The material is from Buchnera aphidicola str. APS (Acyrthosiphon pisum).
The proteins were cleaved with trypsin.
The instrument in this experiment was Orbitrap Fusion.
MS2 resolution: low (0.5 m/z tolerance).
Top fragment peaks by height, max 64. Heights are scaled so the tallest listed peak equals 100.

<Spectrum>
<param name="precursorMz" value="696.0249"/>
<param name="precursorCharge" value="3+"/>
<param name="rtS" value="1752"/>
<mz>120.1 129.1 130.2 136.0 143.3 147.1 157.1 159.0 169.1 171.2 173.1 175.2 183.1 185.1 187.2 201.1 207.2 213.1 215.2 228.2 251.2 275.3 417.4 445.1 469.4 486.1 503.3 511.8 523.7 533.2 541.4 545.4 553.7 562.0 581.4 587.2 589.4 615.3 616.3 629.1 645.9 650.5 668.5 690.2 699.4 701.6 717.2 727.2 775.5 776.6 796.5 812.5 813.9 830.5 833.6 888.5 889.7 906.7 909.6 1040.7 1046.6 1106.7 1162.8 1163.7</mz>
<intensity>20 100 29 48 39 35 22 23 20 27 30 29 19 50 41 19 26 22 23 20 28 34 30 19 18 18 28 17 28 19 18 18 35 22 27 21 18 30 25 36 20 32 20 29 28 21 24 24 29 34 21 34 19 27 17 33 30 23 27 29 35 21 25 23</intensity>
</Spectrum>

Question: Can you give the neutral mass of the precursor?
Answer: 2085.053 Da, which is the difference m/z − 1.00728 multiplied by 3.

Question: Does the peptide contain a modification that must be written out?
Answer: No, there is none to report.

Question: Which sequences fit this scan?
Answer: YSDHITIPIHIQDYDKK
Match probability: 99%

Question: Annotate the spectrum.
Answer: Y immonium 136.0, y1+ 147.1, b2+ 251.2, y2+ 275.3, b4+ 503.3, b9-H2O++ 511.8, b10++ 589.4, y10++ 629.1, b11++ 645.9, y5+ 668.5, precursor-H2O+++ 690.2, b6-H2O+ 699.4, y6+ 796.5, b7-H2O+ 812.5, b7+ 830.5, b15++ 906.7, y7+ 909.6, b9+ 1040.7, y8+ 1046.6

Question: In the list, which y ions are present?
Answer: y1, y2, y5, y6, y7, y8 and y10.